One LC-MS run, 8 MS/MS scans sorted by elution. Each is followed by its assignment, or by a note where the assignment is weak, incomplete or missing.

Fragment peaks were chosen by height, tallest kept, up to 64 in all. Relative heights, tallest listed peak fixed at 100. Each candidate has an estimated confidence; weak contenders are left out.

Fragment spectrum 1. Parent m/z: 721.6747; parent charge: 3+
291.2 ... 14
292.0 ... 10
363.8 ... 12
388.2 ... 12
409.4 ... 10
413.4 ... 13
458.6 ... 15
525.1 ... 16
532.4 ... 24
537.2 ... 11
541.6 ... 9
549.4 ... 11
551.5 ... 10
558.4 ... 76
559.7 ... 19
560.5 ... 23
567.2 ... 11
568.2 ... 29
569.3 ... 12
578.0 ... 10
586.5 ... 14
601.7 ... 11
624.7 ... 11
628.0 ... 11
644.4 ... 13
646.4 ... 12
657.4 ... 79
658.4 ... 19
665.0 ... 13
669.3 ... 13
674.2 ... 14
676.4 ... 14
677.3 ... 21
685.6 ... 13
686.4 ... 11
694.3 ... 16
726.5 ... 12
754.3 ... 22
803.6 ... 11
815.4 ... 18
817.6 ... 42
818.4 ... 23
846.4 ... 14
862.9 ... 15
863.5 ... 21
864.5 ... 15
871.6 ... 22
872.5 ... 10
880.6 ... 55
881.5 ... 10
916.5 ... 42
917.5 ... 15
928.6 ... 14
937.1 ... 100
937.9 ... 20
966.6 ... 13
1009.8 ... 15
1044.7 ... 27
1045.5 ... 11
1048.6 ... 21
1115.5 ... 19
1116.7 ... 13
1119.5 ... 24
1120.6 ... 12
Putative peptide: (fo)-MREIVC(cam)VQAGQC(cam)GNQIGSK (confidence 85%) / something else (confidence 15%)
Theoretical neutral mass: 2162.0031 Da
Observed mass: 2162.002 Da
Ions assigned:
937.1,b16^2
657.4,b5
558.4,b4 or b9^2
880.6,b15^2
916.5,b7
817.6,b6
1044.7,b8
532.4,y5
818.4,b6 iso1
560.5,y11^2
871.6,b15-H2O^2
1048.6,y10
863.5,y8
658.4,b5 iso1
525.1,y10^2
917.5,b7 iso1
674.2,y13^2
291.2,y3
646.4,y6
803.6,y15^2
624.7,y12^2
1045.5,b8 iso1
409.4,b6^2
578.0,b10-H2O^2

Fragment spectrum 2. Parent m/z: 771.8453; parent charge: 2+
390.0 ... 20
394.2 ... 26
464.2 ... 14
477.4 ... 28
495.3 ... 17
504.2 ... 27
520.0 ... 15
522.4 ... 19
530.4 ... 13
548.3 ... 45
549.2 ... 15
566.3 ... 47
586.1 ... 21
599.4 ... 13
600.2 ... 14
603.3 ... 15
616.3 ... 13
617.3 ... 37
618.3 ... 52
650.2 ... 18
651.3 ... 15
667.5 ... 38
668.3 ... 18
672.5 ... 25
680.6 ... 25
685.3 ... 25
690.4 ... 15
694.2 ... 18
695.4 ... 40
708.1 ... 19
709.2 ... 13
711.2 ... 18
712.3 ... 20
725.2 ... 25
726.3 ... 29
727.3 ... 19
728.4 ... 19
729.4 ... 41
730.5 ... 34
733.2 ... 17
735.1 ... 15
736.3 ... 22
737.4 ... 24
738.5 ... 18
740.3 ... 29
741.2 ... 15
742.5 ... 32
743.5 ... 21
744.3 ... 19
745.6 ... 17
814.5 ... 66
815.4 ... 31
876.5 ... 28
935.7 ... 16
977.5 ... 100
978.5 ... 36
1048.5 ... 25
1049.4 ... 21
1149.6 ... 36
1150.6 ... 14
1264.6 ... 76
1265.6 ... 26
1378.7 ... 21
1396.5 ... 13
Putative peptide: (fo)-HIDTAYFYNNEK (confidence 85%) / something else (confidence 15%)
Theoretical neutral mass: 1541.6787 Da
Protein match: 9,11-endoperoxide prostaglandin H2 reductase (TCDM_00490, V5BBS9)
Location: 46-57
Observed mass: 1541.676 Da
Ions assigned:
977.5,y7
1264.6,y10
814.5,y6
566.3,b5
548.3,b5-H2O
729.4,b6
667.5,y5
1149.6,y9
978.5,y7 iso1
815.4,y6 iso1
876.5,b7
477.4,b4-H2O
504.2,y4
1265.6,y10 iso1
394.2,b3
1048.5,y8
1049.4,y8 iso1
1378.7,b11-H2O
668.3,y5 iso1
495.3,b4
549.2,b5-H2O iso1
1150.6,y9 iso1

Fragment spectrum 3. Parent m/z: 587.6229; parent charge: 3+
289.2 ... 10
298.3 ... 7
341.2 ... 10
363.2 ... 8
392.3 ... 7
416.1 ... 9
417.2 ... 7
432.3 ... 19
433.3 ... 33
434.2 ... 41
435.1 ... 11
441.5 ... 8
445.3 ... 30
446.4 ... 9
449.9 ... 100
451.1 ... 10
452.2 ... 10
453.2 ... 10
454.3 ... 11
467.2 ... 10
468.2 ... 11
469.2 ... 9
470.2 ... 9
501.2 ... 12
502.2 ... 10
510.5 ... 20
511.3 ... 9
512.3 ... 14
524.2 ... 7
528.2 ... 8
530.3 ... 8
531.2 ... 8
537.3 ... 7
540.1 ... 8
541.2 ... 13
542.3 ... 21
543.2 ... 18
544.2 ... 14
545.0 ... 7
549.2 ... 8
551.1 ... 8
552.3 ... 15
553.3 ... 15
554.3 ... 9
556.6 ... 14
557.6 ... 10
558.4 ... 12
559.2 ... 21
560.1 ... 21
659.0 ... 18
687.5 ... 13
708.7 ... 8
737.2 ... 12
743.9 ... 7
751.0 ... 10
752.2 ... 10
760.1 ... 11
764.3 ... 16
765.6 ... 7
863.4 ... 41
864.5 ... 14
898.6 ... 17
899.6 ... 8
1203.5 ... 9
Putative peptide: (fo)-HIGPDTDVPAGDIGVGGR (confidence 85%) / something else (confidence 15%)
Theoretical neutral mass: 1759.8489 Da
Observed mass: 1759.847 Da
Ions assigned:
449.9,y10^2
863.4,b8
433.3,b4
445.3,y5
432.3,b8^2
659.0,b13^2
898.6,y10
764.3,b7
864.5,b8 iso1
687.5,b14^2
737.2,b15^2
558.4,y6
289.2,y3
446.4,y5 iso1
1203.5,b12
530.3,b5-H2O
899.6,y10 iso1
765.6,b16^2
392.3,y9-H2O^2

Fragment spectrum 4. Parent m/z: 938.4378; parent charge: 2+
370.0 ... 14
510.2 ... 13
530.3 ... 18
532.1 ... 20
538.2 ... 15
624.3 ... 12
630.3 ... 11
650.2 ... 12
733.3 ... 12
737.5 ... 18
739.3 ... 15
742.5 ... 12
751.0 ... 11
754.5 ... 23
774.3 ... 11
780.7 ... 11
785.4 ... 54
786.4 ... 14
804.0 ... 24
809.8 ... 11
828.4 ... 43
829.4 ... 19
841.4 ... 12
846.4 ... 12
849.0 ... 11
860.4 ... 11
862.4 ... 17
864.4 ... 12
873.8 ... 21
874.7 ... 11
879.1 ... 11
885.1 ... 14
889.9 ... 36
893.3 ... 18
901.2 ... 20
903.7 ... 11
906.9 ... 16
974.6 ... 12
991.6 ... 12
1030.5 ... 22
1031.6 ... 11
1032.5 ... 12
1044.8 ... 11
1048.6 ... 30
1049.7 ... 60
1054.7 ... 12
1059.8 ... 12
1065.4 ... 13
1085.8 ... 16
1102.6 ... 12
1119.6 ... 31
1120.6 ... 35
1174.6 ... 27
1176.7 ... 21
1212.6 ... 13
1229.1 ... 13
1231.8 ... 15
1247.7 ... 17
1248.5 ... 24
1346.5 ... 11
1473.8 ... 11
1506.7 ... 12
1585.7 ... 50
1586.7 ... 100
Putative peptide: (fo)-EIVC(cam)VQAGQC(cam)GNQIGSK (confidence 90%)
Theoretical neutral mass: 1874.8615 Da
Observed mass: 1874.861 Da
Ions assigned:
1585.7,b14
828.4,b7
1119.6,y11
1048.6,y10
1030.5,y10-H2O
829.4,b7 iso1
530.3,b4
1247.7,y12
1212.6,b11-H2O
991.6,y9
1102.6,y11-NH3
974.6,y9-NH3
846.4,y8-NH3
1506.7,y14
624.3,y12^2
1031.6,y10-H2O iso1

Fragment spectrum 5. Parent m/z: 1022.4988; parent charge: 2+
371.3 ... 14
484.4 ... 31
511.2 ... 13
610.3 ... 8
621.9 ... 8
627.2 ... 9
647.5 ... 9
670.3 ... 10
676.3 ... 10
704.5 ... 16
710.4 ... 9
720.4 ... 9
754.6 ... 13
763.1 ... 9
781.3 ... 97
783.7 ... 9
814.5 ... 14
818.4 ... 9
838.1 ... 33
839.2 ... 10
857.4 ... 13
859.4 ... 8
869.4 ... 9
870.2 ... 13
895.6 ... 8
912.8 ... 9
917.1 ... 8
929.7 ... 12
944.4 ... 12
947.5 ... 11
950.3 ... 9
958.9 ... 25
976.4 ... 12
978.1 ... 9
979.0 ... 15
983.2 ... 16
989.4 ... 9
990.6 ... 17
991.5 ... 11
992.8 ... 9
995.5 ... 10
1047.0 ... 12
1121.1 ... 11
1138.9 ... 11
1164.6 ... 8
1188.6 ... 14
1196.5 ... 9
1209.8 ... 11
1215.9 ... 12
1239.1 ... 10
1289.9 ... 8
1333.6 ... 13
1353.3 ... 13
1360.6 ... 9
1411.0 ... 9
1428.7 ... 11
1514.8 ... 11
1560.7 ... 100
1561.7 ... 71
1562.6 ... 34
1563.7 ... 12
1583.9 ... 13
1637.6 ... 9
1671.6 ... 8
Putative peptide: ADIALPCATQNELELEDAK (confidence 85%) / something else (confidence 15%)
Theoretical neutral mass: 2042.9830 Da
Protein match: glutamate dehydrogenase (NADP(+)) (TCDM_10134, V5AND5)
Location: 147-165
Observed mass: 2042.983 Da
Ions assigned:
1560.7,y14
781.3,y14^2
1561.7,y14 iso1
484.4,b5
704.5,y6
1188.6,y10
371.3,b4
929.7,y17^2
1360.6,y12

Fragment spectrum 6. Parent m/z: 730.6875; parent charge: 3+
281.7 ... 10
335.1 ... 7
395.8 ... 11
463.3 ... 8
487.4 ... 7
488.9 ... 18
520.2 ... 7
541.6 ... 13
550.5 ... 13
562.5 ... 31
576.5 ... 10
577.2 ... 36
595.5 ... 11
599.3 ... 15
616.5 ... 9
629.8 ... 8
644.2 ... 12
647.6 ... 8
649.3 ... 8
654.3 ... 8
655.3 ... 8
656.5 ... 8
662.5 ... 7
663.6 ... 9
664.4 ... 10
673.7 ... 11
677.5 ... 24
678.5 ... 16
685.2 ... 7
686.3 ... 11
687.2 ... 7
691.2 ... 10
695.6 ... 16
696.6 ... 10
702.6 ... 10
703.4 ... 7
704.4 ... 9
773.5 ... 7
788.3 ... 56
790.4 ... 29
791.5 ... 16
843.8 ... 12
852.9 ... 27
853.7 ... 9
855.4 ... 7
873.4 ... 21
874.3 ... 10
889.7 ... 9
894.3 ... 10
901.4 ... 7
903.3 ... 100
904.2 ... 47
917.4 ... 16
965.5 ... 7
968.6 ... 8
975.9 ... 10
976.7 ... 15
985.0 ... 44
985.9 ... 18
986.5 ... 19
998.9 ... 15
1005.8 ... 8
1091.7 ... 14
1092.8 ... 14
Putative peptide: (fo)-GHYTEGAELIDSVLDVC(cam)RK (confidence 85%) / something else (confidence 15%)
Theoretical neutral mass: 2189.0423 Da
Observed mass: 2189.041 Da
Ions assigned:
903.3,y16^2
788.3,y14^2
985.0,y17^2
562.5,y4
790.4,y6
852.9,y15^2
677.5,y5
873.4,b8
986.5,b9
488.9,y8^2
791.5,y6 iso1
976.7,y8
1091.7,y9
550.5,b10^2
395.8,y6^2
874.3,b8 iso1
889.7,y7
616.5,b5
463.3,y3
968.6,b9-H2O
487.4,b4
773.5,y6-NH3

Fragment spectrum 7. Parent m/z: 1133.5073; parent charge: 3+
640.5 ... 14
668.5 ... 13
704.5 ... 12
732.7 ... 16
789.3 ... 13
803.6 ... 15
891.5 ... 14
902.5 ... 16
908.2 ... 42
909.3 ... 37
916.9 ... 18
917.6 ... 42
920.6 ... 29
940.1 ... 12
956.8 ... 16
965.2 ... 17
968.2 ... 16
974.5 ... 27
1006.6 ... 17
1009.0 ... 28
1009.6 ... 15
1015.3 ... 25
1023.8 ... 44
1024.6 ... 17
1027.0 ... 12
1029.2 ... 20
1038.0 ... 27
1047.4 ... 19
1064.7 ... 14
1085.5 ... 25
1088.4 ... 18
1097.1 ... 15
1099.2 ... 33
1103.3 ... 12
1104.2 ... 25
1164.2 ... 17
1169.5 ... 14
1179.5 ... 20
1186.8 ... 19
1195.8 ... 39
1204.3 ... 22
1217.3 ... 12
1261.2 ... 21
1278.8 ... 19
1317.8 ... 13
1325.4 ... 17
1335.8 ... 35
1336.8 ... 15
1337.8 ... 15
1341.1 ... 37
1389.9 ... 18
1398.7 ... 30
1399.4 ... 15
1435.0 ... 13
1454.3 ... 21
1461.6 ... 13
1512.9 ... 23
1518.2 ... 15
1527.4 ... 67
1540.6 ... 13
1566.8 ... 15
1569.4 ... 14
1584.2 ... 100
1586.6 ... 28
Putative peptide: none found
Observed mass: 3397.500 Da

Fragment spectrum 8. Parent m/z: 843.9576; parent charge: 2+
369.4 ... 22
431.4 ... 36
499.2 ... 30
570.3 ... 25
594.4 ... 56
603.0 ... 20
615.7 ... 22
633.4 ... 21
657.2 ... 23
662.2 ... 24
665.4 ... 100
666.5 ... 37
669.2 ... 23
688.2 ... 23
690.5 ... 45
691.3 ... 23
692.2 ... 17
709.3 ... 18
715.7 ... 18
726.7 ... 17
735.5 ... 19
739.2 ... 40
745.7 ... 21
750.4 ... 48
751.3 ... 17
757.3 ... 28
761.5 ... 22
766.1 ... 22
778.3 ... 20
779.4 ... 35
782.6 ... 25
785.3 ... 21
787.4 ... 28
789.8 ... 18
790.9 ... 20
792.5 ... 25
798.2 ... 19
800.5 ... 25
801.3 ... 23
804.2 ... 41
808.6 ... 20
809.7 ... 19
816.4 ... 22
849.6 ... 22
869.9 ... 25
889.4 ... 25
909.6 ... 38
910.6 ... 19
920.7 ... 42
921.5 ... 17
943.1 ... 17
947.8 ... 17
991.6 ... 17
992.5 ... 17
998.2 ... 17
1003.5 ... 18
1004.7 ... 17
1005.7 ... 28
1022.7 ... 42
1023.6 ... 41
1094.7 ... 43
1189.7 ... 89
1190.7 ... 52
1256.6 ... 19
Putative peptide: (fo)-IINEPTAAAIAYGLNK (confidence 60%) / something else (confidence 40%)
Observed mass: 1685.901 Da
Ions assigned:
665.4,y6
1189.7,y12
594.4,y5
1190.7,y12 iso1
750.4,b7-NH3
1022.7,b10
920.7,y9
909.6,b9
666.5,y6 iso1
431.4,y4
1005.7,b10-NH3
369.4,b3
849.6,y8
761.5,y7-NH3
778.3,y7
1256.6,b12
910.6,b9 iso1
751.3,b7-NH3 iso1
921.5,y9 iso1
991.6,y10

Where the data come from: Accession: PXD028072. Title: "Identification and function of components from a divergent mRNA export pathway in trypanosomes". The specimen is from Trypanosoma cruzi Dm28c. The study looks for protein interactors of the mRNA export factors TcSub2 and TceIF4AIII in Trypanosoma cruzi, to find new parts of the trypanosome mRNA maturation and export machinery. Each bait purification is paired with a wild-type control purification. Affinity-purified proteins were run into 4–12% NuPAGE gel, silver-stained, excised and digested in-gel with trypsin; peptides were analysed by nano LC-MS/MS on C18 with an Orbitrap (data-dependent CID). Experimental condition: strain: Dm28c; genotype: wild type. Proteolytic enzyme: trypsin. Measured on LTQ Orbitrap XL ETD. Low-resolution MS/MS; allow 0.5 m/z on fragment masses.